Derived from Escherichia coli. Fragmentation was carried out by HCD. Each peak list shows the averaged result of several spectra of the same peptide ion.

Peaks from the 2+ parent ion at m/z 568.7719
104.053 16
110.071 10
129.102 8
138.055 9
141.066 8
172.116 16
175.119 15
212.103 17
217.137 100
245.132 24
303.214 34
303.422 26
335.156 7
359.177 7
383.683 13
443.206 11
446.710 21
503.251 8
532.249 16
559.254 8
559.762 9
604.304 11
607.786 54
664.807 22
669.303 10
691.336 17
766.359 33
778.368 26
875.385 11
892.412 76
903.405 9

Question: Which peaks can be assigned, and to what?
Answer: y1 175.119, y2 303.214, y5 604.304, y6 691.336, y7 778.368, y8 892.412, y8(2+) 446.710, y9(2+) 503.251, b2 245.132, b3 359.177, y8-17 875.385, a2 217.137, prec-18(2+) 559.762, immonium M 104.053

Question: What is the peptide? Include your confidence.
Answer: MINSSADDKR
Confidence: high, 99%

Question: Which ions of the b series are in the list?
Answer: b2 and b3.